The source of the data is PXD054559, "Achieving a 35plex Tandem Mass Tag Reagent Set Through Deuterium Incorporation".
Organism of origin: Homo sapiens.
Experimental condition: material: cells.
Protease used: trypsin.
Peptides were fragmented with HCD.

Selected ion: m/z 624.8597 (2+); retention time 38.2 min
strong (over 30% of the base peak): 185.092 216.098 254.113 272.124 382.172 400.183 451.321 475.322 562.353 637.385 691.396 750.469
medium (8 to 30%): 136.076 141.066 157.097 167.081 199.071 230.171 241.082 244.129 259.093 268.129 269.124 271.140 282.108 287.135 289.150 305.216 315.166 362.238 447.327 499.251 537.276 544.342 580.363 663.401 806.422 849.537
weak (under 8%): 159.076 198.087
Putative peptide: [Acetyl]-AASQVLGEK[TMTpro]
Confidence in the match: 99%
Also possible: none
Chemical formula: C48[13C]7H94N12[15N]2O18 | Calculated mass: 1247.7046 Da | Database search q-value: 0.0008
Ions assigned: int. AS-H2O = 141.07, a2 = 157.10, int. AS = 159.08, b2-H2O = 167.08, b2 = 185.09, int. SQ-H2O = 198.09, int. SQ = 216.10, a3 = 244.13, b3-H2O = 254.11, int. ASQ-H2O = 269.12, b3 = 272.12, int. ASQ = 287.14, intact tag = 305.22, int. SQV = 315.17, b4-H2O = 382.17, b4 = 400.18, y1 = 451.32, b5 = 499.25, y2-H2O = 562.35, y2 = 580.36, y3 = 637.39, y4 = 750.47, y5 = 849.54